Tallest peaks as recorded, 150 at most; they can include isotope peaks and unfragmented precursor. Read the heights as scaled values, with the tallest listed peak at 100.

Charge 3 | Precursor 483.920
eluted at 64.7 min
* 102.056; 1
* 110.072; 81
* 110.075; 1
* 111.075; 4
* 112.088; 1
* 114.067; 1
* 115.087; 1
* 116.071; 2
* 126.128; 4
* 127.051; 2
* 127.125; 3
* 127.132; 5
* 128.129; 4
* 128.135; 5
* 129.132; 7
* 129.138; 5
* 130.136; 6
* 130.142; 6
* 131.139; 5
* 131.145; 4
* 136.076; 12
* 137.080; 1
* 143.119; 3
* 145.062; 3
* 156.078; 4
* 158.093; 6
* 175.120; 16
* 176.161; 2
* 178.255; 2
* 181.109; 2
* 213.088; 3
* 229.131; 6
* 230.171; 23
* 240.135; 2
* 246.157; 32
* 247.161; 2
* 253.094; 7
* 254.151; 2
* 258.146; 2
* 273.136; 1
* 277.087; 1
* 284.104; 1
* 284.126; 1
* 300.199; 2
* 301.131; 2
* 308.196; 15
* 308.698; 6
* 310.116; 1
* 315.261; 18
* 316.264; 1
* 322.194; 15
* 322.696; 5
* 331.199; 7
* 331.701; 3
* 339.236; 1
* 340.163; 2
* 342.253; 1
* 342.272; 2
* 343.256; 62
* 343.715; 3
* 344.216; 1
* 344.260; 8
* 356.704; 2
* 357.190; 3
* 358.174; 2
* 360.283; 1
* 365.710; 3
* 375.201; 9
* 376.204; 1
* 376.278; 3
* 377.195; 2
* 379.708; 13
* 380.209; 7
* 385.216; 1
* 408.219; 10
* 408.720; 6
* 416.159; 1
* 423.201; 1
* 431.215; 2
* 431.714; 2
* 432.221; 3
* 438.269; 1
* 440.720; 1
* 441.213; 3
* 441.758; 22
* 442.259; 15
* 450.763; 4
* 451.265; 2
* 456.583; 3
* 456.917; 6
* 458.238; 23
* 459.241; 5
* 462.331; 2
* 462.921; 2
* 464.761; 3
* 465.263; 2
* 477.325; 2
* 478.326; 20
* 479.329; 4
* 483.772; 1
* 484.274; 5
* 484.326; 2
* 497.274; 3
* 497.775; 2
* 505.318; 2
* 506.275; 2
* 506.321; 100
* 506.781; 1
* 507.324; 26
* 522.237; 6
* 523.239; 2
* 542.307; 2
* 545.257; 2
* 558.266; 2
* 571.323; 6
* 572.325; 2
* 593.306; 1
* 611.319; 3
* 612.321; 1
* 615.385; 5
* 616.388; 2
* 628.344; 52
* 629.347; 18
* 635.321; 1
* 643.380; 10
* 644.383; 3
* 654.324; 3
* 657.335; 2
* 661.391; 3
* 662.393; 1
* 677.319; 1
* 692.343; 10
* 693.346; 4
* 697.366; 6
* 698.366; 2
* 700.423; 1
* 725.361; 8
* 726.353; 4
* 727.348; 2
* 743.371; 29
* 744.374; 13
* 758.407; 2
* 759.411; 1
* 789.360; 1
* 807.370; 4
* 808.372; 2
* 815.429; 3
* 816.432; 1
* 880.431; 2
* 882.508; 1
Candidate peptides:
1. [TMT6plex]-LYHDGLM[Oxidation]EAR (99%)
Elemental formula: C60[13C]4H101N16[15N]O19S | Matched intensity: 77% | Protein match: tryptophan synthase (Dhaf_0861, B8FX38) | Location: 353-362 | Taxon: Desulfitobacterium hafniense | Order not shown by the fragments: none
Explained peaks: 102.056 is E immonium, 110.072 is H immonium, 111.075 is H immonium isotope, 112.088 is R-NH3 immonium, 126.128 is reporter ion, 127.125 is reporter ion, 127.132 is reporter ion, 128.129 is reporter ion, 128.135 is reporter ion, 129.132 is reporter ion, 129.138 is reporter ion, 130.136 is reporter ion, 130.142 is reporter ion, 131.139 is reporter ion, 131.145 is reporter ion, 136.076 is Y immonium, 137.080 is Y immonium isotope, 158.093 is y1-NH3, 175.120 is y1, 229.131 is y2-NH3, 230.171 is tag ion, 246.157 is y2, 247.161 is y2 isotope, 253.094 is internal HD, 273.136 is internal YH-CO, 277.087 is internal M[Oxidation]E, 301.131 is internal YH, 310.116 is internal HDG, 315.261 is a1, 316.264 is a1 isotope, 322.194 is b3^2, 322.696 is b3^2 isotope, 343.256 is b1, 344.260 is b1 isotope, 357.190 is y3-H2O, 358.174 is y3-NH3, 375.201 is y3, 376.204 is y3 isotope, 379.708 is b4^2, 380.209 is b4^2 isotope, 408.219 is b5^2, 408.720 is b5^2 isotope, 416.159 is internal YHD, 423.201 is internal HDGL, 458.238 is y4-CH4SO, 459.241 is y4-CH4SO isotope, 464.761 is b6^2, 465.263 is b6^2 isotope, 478.326 is a2, 479.329 is a2 isotope, 506.321 is b2, 507.324 is b2 isotope, 522.237 is y4, 523.239 is y4 isotope, 571.323 is y5-CH4SO, 572.325 is y5-CH4SO isotope, 615.385 is a3, 616.388 is a3 isotope, 628.344 is y6-CH4SO, 629.347 is y6-CH4SO isotope, 635.321 is y5, 643.380 is b3, 644.383 is b3 isotope, 692.343 is y6, 693.346 is y6 isotope, 743.371 is y7-CH4SO, 744.374 is y7-CH4SO isotope, 758.407 is b4, 759.411 is b4 isotope, 789.360 is y7-H2O, 807.370 is y7, 808.372 is y7 isotope, 815.429 is b5, 816.432 is b5 isotope, 880.431 is y8-CH4SO

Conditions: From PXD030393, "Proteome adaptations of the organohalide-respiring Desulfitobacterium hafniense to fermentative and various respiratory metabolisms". The sample under study is from Desulfitobacterium hafniense DCB-2. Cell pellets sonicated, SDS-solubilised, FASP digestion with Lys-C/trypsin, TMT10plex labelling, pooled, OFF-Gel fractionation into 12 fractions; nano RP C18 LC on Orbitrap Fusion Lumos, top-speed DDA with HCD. Experimental condition: strain: DCB-2; material: cells; extract: OFF-Gel peptide fraction; fraction: 05. Enzyme: trypsin. Note that the data were acquired on Orbitrap Fusion Lumos with HCD fragmentation.